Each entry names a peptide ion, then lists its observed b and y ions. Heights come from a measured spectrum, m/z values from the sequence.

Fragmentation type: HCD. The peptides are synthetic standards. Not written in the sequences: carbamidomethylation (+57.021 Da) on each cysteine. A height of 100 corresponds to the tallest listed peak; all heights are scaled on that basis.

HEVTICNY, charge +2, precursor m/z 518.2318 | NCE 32
"467.225","100"[b(4)+] "182.081","82"[y(1)+] "267.109","67"[b(2)+]
"580.309","64"[b(5)+] "366.177","44"[b(3)+] "740.340","23"[b(6)+]
"296.124","21"[y(2)+] "854.383","11"[b(7)+] "456.155","7"[y(3)+]
"290.658","3"[b(5)++]

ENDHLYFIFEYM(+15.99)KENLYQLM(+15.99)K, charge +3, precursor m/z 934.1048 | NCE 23
"925.481","100"[y(7)+] "1096.526","67"[y(16)++] "609.263","33"[b(5)+]
"1032.479","33"[b(8)+]

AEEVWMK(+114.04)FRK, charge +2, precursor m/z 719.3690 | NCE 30
"1009.540","100"[y(6)+] "330.130","64"[b(3)+] "823.461","57"[y(5)+]
"201.087","49"[b(2)+] "692.420","31"[y(4)+] "505.274","27"[y(6)++]
"619.329","27"[y(8)++] "554.808","21"[y(7)++] "1108.608","21"[y(7)+]
"429.198","19"[b(4)+] "1237.651","15"[y(8)+] "450.282","14"[y(3)+]
"683.850","11"[y(9)++] "615.277","10"[b(5)+] "303.214","6"[y(2)+]
"147.113","3"[y(1)+] "646.316","3"[b(9)++] "746.318","3"[b(6)+]
"988.456","3"[b(7)+] "1291.625","2"[b(9)+] "412.234","1"[y(5)++]

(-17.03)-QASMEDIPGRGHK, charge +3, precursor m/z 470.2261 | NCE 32
"651.369","100"[y(6)+] "326.188","80"[y(6)++] "504.765","66"[y(9)++]
"382.730","33"[y(7)++] "440.243","26"[y(8)++] "270.108","21"[b(3)+]
"570.285","17"[y(10)++] "183.076","11"[b(2)+] "147.113","10"[y(1)+]
"613.801","10"[y(11)++] "554.316","9"[y(5)+] "401.149","5"[b(4)+]
"764.453","5"[y(7)+] "879.480","5"[y(8)+] "1008.522","3"[y(9)+]
"341.193","2"[y(3)+] "277.662","1"[y(5)++] "284.172","1"[y(2)+]
"530.192","1"[b(5)+]

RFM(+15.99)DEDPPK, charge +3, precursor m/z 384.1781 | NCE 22
"341.218","100"[y(3)+] "566.239","36"[b(4)+] "451.212","24"[b(3)+]
"226.110","21"[b(3)++] "304.177","17"[b(2)+] "244.166","16"[y(2)+]
"456.245","16"[y(4)+] "700.315","9"[y(6)+] "695.282","8"[b(5)+]
"171.113","6"[y(3)++] "283.623","5"[b(4)++] "810.309","5"[b(6)+]
"147.113","4"[y(1)+] "348.145","4"[b(5)++] "585.288","3"[y(5)+]
"228.626","2"[y(4)++] "293.148","2"[y(5)++]

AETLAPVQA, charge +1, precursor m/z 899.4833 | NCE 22
"414.235","100"[y(4)+] "485.272","15"[y(5)+] "486.256","14"[b(5)+]
"810.436","11"[b(8)+] "682.377","10"[b(7)+] "218.114","5"[y(2)+]
"415.219","3"[b(4)+] "583.309","3"[b(6)+] "598.356","3"[y(6)+]
"699.404","3"[y(7)+]